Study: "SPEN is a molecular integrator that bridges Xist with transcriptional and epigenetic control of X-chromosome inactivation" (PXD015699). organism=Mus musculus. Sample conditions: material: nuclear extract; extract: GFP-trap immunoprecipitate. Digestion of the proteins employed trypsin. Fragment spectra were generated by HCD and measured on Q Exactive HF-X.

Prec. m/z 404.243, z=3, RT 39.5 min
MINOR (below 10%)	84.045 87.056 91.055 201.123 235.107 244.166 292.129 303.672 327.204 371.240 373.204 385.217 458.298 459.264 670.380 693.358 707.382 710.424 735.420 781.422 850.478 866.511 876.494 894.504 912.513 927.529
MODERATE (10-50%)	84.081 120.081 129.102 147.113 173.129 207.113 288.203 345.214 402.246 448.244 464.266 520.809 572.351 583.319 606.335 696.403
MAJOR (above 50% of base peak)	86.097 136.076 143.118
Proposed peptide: GIITRPDLPTK - firm, 99%
Chemical formula: C54H95N15O16 | Share of listed intensity explained: 49% | Bonds covered: 6 of 10 | From protein: Structural maintenance of chromosomes flexible hinge domain-containing protein 1 (Smchd1, Q6P5D8) | Residues: 581-591 | Precursor neutral mass: 1209.707 Da | Residues the ladder does not order: G1-I2, T4-R5, P6-D7, P9-T10
Fragment matches:
143.118: a2
86.097: imm. L/I
520.809: y9^2
129.102: y1-H2O
147.113: y1
84.081: imm. K-NH3
464.266: y8^2
345.214: y3
458.298: y4
327.204: y3-H2O
371.240: int. ITR
670.380: y6
866.511: b8
735.420: b7-H2O
927.529: y8